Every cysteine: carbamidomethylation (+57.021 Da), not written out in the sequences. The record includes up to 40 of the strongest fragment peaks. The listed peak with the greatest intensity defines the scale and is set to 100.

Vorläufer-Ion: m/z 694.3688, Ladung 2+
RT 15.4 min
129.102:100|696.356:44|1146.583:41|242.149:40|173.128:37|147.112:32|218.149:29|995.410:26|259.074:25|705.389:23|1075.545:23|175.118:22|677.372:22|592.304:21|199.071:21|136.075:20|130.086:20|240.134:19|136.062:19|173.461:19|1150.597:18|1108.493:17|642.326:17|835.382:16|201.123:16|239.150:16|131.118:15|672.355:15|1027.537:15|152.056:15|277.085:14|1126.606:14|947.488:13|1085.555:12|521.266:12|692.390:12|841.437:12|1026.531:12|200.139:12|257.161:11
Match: LQAGANQLASGTTR
Probability: 99%
Modified residues: none
Molecular formula: C56H98N20O21
Calculated monoisotopic mass: 1386.7215 Da
Error: +1.1 ppm
Explained intensity: 22%
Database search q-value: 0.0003
Precursor neutral mass: 1386.723 Da
Annotation: {"1146.583": "y12", "242.149": "b2", "705.389": "y7", "1075.545": "y11", "175.118": "y1", "592.304": "y6", "947.488": "y9", "521.266": "y5"}

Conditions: The proteins had been digested by trypsin. Setup: Orbitrap Fusion, HCD.